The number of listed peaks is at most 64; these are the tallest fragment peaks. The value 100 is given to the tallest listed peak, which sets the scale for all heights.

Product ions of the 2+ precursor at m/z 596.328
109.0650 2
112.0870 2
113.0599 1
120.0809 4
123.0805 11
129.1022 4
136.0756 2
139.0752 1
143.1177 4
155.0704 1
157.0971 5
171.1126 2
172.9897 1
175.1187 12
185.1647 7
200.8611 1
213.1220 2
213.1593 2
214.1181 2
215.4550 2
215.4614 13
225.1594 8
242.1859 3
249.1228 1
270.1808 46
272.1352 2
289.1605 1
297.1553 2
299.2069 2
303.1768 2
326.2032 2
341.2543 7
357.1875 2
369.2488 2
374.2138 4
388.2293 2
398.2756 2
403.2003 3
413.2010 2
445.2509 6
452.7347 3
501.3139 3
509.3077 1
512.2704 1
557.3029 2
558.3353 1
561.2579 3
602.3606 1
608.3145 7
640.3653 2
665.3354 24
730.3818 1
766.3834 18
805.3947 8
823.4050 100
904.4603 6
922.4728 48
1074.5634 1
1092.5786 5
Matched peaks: {"y8": 823.41, "y9": 922.47, "b3": 270.18, "y6": 665.34, "y7": 766.38, "y1": 175.12, "y8-H2O": 805.39, "a4": 341.25, "internal IV-CO": 185.16, "y5": 608.31, "y9-H2O": 904.46, "y4": 445.25, "b2": 157.10, "y11": 1092.58, "a2": 129.10, "y3": 374.21, "internal GI-CO": 143.12, "a3": 242.19, "y8-H2O²⁺": 403.20, "y9-H2O²⁺": 452.73, "b4": 369.25, "internal GI": 171.11, "y2": 303.18, "y3-NH3": 357.19, "immonium R-NH3": 112.09, "immonium Y": 136.08, "internal IV": 213.16, "b6-H2O": 509.31, "y11-H2O": 1074.56}
Candidate peptides:
- VGIVGTGYAAQR - very strong, 99%
Modifications: none | Chemical formula: C52H86N16O16 | Backbone bonds with an ion: 11 of 11 | Source protein: Biliverdin reductase (bvdR, P72782) | Organism: Synechocystis sp. | Observed mass: 1190.641 Da

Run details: Origin (species): Synechocystis sp. PCC 6803. Proteins were cut into peptides with trypsin. The measurements were made on Q Exactive HF. Peaks come from MaxQuant's processed lists, in which most multiply charged fragments are given as 1+.